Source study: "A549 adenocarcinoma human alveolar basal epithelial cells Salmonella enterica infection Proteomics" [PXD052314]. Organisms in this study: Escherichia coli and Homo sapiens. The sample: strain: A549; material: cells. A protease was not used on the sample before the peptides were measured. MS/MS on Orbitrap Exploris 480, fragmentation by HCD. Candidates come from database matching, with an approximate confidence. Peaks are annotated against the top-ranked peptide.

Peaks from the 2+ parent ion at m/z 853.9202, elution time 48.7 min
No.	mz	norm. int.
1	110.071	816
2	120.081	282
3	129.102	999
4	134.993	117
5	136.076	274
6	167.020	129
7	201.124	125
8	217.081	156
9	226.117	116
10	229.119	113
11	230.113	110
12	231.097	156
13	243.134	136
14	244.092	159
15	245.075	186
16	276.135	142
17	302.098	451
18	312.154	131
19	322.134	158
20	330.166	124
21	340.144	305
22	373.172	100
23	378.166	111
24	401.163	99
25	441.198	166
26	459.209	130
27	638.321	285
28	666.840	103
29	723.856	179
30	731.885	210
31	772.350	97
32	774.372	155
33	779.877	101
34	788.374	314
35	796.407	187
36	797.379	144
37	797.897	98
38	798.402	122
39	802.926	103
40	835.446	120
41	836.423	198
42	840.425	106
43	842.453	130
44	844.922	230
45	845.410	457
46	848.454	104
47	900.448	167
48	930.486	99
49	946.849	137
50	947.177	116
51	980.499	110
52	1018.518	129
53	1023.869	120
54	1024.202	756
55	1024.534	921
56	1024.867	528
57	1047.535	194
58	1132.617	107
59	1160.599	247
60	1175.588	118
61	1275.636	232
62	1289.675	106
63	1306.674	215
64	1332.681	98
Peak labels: 120.081: Imm-F; 217.081: a(2); 243.134: y(2)-H2O; 245.075: b(2); 302.098: b(3); 373.172: a(4); 378.166: b(7)-NH3^2; 401.163: b(4); 638.321: b(11)^2; 666.840: b(12)^2; 723.856: b(13)^2; 731.885: y(13)^2; 772.350: b(7); 788.374: b(14)^2; 796.407: y(14)^2; 844.922: precursor-H2O^2; 845.410: precursor-NH3^2; 900.448: b(8); 1047.535: b(9); 1132.617: a(10); 1160.599: b(10); 1275.636: b(11); 1306.674: y(11); 1332.681: b(12)
Best match: DEGVSQRKFLDGNEL (secure)
Modified residues: none
Molecular formula: C72H115N21O27
Precursor mass error: -0.7 ppm
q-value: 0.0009
Organism: Homo sapiens